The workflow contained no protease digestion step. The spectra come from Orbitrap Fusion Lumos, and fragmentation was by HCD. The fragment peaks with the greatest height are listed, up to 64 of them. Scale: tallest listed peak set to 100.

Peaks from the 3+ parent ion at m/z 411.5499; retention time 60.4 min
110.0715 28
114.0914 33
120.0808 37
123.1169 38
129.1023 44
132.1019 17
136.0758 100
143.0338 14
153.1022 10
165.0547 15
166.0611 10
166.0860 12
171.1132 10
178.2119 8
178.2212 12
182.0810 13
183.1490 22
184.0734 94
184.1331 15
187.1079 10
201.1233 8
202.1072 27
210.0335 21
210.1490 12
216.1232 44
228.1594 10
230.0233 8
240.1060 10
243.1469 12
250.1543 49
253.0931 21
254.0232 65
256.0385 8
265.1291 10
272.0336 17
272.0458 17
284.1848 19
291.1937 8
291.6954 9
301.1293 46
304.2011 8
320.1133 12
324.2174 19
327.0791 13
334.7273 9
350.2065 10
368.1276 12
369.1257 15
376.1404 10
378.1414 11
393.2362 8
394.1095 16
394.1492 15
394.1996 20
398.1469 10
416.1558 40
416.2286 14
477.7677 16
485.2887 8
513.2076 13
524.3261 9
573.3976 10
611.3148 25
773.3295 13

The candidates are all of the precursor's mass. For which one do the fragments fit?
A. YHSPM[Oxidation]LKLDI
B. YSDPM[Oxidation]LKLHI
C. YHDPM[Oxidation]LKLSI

It's C: YHDPM[Oxidation]LKLSI.

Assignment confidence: almost certain, 99%
Peak identities: {"132.1019": "y1", "573.3976": "y5", "301.1293": "b2", "416.1558": "b3", "513.2076": "b4", "773.3295": "b6", "114.0914": "y1-H2O", "201.1233": "y2-H2O", "398.1469": "b3-H2O", "110.0715": "imm. H", "136.0758": "imm. Y"}